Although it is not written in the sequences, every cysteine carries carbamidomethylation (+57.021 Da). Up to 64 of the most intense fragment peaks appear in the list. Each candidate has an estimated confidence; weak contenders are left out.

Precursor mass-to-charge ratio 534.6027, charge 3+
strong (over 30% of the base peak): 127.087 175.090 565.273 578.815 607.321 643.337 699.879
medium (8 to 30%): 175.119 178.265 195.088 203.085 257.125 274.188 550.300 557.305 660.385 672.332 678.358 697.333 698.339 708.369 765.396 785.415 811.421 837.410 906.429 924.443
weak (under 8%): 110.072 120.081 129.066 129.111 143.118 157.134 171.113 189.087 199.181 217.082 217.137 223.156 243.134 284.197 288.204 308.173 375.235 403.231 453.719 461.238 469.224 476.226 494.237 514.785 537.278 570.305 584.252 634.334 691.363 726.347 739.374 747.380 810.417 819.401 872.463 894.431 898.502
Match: GHIADAISETGFEVR [99%]
Modified residues: none; Elemental formula: C69H108N20O24; Precursor mass error: +1.1 ppm; Intensity explained: 33%; Bond coverage: 12 of 14; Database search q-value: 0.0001; Protein: Universal stress UspA protein (RHE_PD00016, Q8KKU4); Protein's organism: Rhizobium etli; Precursor neutral mass: 1600.786 Da
Ion assignments:
565.273,b6
607.321,y5
708.369,y6
924.443,y8
678.358,b7
765.396,b8
906.429,y8-H2O
175.119,y1
274.188,y2
837.410,y7
550.300,y4
195.088,b2
747.380,b8-H2O
403.231,y3
537.278,a6
494.237,b5
308.173,b3
819.401,y7-H2O
120.081,imm F
894.431,b9
453.719,y8-H2O++
476.226,b5-H2O
110.072,imm H
Another precursor seems to contribute: AGQLLDYMR (2+), giving b2 129.066, b3 257.125, y3 469.224, y4 584.252, y5 697.333, y6 810.417

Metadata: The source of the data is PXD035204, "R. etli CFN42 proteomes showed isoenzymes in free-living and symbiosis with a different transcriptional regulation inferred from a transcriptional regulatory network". The sample was taken from Rhizobium etli CFN 42. Experimental condition: strain: CFN42; material: free-living cells; setting: free-living culture; time: 6 h growth; medium: minimal medium with ammonium chloride and succinate. Digestion: trypsin. Data were collected with HCD fragmentation on LTQ.